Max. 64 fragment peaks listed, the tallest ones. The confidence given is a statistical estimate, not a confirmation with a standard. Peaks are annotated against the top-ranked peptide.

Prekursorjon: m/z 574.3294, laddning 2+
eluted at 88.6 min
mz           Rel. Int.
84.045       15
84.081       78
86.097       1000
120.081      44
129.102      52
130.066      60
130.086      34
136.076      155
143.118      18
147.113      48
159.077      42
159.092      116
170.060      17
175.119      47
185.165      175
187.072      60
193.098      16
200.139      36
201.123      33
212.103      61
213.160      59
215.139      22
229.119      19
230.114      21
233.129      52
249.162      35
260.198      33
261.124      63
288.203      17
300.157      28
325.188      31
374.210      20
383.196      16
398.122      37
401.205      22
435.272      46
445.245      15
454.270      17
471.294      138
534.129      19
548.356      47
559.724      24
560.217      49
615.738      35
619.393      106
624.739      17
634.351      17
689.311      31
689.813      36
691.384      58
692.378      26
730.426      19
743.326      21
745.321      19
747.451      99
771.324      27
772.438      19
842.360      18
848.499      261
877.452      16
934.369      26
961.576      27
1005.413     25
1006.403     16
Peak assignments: 175.119 = y1, 288.203 = y2, 435.272 = y3, 548.356 = y4, 619.393 = y5, 747.451 = y6, 848.499 = y7, 961.576 = y8, 187.072 = b2, 300.157 = b3, 401.205 = b4, 730.426 = y6-NH3, 383.196 = b4-H2O, 159.077 = a2, 212.103 = int TQ-H2O, 215.139 = int IT, 230.114 = int TQ, 84.045 = immonium Q-NH3, 86.097 = immonium L/I, 120.081 = immonium F
Leading candidate: DAITQALFLR
Match probability: 99%
PTMs: none | Formula: C52H86N14O15 | Explained intensity: 52% | Cleavages seen: 8 of 9 | Protein: WD repeat-containing protein 3 (WDR3, Q9UNX4) | Protein's organism: Homo sapiens | Neutral mass: 1146.644 Da | Order not shown by the fragments: D1-A2

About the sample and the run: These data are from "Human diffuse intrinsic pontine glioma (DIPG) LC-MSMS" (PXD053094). In terms of species, the sample is from Homo sapiens. Sample conditions: material: anti-Flag immunoprecipitate from whole-cell lysate; extract: Flag affinity pull-down, SDS-PAGE gel bands. Protein digestion was performed with trypsin. Measured on Q Exactive HF (HCD).